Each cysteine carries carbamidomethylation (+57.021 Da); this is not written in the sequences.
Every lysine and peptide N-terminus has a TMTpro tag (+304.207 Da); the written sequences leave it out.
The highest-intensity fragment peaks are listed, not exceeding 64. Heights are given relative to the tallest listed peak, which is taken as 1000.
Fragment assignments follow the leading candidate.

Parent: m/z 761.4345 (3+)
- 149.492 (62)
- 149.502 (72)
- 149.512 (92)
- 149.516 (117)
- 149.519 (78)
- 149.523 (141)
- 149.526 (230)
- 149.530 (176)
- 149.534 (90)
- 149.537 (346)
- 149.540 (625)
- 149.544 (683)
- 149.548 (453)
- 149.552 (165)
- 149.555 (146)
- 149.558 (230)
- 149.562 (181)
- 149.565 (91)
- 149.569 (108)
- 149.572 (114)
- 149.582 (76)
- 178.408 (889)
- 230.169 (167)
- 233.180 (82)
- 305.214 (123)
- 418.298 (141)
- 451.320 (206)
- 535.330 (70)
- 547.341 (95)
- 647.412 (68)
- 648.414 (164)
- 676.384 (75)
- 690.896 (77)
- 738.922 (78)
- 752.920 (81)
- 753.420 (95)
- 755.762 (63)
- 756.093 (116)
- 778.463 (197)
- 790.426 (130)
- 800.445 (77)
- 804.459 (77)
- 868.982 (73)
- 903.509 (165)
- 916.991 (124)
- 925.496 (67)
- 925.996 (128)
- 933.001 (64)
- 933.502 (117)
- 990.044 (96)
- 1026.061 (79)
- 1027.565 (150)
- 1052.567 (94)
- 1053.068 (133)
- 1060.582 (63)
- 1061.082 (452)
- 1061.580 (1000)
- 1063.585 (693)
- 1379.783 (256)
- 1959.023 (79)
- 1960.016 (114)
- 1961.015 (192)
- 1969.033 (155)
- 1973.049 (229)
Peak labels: 451.320 is y1 +K, 800.445 is y4 +PTE(na), 1379.783 is y9, 933.001 is y13++, 418.298 is b1 +L, 547.341 is b2 +E, 676.384 is b3 +E, 790.426 is b4 +N, 903.509 is b5 +L, 755.762 is p-NH3+++, 305.214 is cleaved tag, 756.093 is p-NH3+++ isotope, 933.502 is y13++ isotope
Putative IDs:
1) LEENLPILQQPTEK, carrying a sodium ion in place of a proton (+21.982 Da) at an undetermined site 40%

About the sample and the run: The sample comes from Homo sapiens. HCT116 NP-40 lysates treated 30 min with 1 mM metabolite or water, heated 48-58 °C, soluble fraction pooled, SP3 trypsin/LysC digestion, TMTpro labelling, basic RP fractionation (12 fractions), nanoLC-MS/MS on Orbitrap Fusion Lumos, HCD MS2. Proteolytic enzyme: trypsin. Acquisition details: instrument Orbitrap Fusion Lumos, fragmentation HCD.